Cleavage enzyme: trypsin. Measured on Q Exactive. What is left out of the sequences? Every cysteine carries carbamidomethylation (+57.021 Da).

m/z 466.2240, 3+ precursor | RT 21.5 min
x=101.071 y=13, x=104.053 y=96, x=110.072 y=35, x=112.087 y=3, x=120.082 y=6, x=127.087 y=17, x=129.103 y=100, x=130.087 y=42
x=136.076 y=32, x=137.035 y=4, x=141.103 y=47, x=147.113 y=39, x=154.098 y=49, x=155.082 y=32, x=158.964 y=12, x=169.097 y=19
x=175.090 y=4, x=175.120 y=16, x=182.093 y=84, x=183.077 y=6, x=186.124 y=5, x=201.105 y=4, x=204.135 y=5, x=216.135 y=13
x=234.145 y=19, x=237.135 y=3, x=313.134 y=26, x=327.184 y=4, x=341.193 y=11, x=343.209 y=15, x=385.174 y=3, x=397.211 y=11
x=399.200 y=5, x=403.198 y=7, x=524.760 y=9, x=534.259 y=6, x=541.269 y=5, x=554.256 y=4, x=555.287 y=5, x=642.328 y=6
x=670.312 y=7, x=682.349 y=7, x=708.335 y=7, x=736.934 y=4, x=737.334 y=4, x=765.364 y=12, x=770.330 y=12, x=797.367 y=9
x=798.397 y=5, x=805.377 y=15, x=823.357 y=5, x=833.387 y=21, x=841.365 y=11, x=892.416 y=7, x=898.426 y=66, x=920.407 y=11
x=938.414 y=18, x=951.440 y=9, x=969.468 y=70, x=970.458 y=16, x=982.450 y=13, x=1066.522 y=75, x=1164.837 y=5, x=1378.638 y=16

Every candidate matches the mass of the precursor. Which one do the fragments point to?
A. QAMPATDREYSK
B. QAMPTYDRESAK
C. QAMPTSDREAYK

Answer: A
Matched b and y ion counts: 9 for A, 3 for B and 3 for C.

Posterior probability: 0.99
Fragment assignments:
101.07,a1
104.05,imm(M)
112.09,imm(R-NH3)
129.10,y1-H2O
130.09,y1-NH3
136.08,imm(Y)
141.10,int. PA-CO
147.11,y1
169.10,int. PA
182.09,b2-H2O
183.08,b2-NH3
216.14,y2-H2O
234.15,y2
313.13,b3-H2O
385.17,int. PATD
397.21,y3
399.20,y6++
524.76,y9-H2O++
670.31,int. PATDRE
682.35,y5
797.37,y6
898.43,y7
951.44,y8-H2O
969.47,y8
982.45,b9-H2O
1066.52,y9